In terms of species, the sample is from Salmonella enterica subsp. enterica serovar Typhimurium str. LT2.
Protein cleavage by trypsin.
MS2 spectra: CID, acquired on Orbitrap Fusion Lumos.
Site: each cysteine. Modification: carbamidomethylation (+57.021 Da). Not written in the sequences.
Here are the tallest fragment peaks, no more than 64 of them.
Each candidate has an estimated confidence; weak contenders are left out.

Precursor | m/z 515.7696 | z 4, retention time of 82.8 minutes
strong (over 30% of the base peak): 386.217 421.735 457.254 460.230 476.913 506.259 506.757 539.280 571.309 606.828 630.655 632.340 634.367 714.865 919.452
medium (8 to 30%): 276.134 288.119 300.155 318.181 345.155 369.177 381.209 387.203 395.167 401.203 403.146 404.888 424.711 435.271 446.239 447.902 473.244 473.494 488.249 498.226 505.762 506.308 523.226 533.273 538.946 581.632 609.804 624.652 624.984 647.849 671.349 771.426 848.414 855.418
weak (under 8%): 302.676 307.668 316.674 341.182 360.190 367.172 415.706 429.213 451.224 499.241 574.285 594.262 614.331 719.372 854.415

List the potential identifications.
GIFQSVSEAIDAAHQAFLR [99%]

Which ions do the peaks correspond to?
276.13 = int. FQ, 288.12 = int. SEA, 300.16 = int. AID, 318.18 = b3, 381.21 = y10^3+, 386.22 = y6^2+, 395.17 = int. DAAH, 401.20 = int. SEAI, 404.89 = y11^3+, 421.74 = y7^2+, 429.21 = b4-NH3, 435.27 = y3, 446.24 = b4, 447.90 = y12^3+, 457.25 = y8^2+, 473.24 = y17^4+, 473.49 = y17^4+ isotope, 476.91 = y13^3+, 505.76 = y9-H2O^2+, 506.26 = y9-NH3^2+, 506.31 = y4, 533.27 = b5, 538.95 = y15^3+, 539.28 = y15^3+ isotope, 571.31 = y10^2+, 581.63 = y16^3+, 606.83 = y11^2+, 614.33 = b6-H2O, 630.66 = y17^3+, 632.34 = b6, 634.37 = y5, 671.35 = y12^2+, 714.87 = y13^2+, 719.37 = b7, 771.43 = y6, 848.41 = b8, 919.45 = b9